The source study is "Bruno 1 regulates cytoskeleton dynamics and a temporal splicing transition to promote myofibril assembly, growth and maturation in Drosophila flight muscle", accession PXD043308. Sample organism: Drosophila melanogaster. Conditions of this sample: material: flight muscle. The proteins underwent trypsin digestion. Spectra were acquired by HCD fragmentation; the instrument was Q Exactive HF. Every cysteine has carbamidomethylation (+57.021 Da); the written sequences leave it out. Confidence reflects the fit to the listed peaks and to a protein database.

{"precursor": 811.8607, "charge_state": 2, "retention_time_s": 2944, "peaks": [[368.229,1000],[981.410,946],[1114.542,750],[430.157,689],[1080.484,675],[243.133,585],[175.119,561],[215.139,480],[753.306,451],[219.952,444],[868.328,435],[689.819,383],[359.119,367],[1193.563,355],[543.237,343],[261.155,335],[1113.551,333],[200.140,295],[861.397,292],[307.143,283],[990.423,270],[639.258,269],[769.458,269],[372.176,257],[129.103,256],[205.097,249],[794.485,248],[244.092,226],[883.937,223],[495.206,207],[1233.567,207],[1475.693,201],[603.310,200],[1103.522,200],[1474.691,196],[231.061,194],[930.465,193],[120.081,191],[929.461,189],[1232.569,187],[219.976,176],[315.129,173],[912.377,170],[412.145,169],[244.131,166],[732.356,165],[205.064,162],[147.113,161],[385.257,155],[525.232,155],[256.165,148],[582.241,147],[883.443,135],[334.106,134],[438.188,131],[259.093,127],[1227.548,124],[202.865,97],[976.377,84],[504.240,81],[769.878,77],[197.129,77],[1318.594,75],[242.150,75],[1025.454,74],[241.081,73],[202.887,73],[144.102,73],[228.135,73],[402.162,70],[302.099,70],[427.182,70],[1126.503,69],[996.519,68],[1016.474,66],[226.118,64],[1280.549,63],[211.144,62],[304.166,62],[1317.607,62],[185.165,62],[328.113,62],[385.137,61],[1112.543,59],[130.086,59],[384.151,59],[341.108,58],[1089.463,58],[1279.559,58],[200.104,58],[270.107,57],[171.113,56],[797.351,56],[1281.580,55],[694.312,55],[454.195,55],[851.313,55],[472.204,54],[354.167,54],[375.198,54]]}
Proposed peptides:
- DDAGALVIDNGSGMCK | 99%
Monoisotopic mass: 1621.7076 Da
Precursor mass error: -0.5 ppm
Share of listed intensity explained: 35%
Cleavages seen: 14 of 15
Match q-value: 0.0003
From protein: Actin, indirect flight muscle (Act88F, P83967)
Precursor neutral mass: 1621.707 Da
Peptide ends: one end was not made by the enzyme
Peak labels:
- y1, 147.113
- y2, 307.143
- y3, 438.188
- y4, 495.206
- y5, 582.241
- y6, 639.258
- y7, 753.306
- y8, 868.328
- y9, 981.410
- y10, 1080.484
- y11, 1193.563
- b2, 231.061
- b3, 302.099
- b4, 359.119
- b5, 430.157
- b6, 543.237
- y1-H2O, 129.103
- y1-NH3, 130.086
- b4-H2O, 341.108
- b5-H2O, 412.145
- b6-H2O, 525.232
- a5, 402.162
- internal-AGA, 200.104
- internal-GAL, 242.150
- internal-DAG, 244.092
- internal-DAGA, 315.129